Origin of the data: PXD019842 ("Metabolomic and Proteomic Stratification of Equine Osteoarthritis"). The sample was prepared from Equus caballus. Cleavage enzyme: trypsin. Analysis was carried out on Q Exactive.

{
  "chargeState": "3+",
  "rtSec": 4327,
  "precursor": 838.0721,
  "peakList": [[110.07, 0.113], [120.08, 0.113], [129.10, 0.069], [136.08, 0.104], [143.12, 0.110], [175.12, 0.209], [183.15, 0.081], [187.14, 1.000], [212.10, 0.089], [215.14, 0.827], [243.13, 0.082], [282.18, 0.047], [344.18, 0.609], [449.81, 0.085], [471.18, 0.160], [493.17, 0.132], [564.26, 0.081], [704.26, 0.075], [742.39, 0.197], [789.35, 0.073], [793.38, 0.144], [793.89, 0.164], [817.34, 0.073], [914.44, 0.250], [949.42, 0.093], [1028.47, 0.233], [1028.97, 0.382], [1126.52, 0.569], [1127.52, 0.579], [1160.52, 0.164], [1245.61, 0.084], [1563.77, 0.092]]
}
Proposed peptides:
  TLEIPGNSDPNIIPDGDFSSFVR plus a sodium ion in place of a proton (+21.982 Da), site not determined	low
Precursor neutral mass: 2511.194 Da
Ion assignments:
F immonium 120.08
y1+ 175.12
a2+ 187.14
internal PN 212.10
b2+ 215.14
internal LE 243.13
b3+ 344.18
internal PGNSD[Cation:Na] 493.17
y6+ 742.39
y8+ 914.44
b9+ 949.42
y19++ 1028.47
y19++ M+1 1028.97
y10+ 1126.52
y10+ M+1 1127.52
b11+ 1160.52
y14+ 1563.77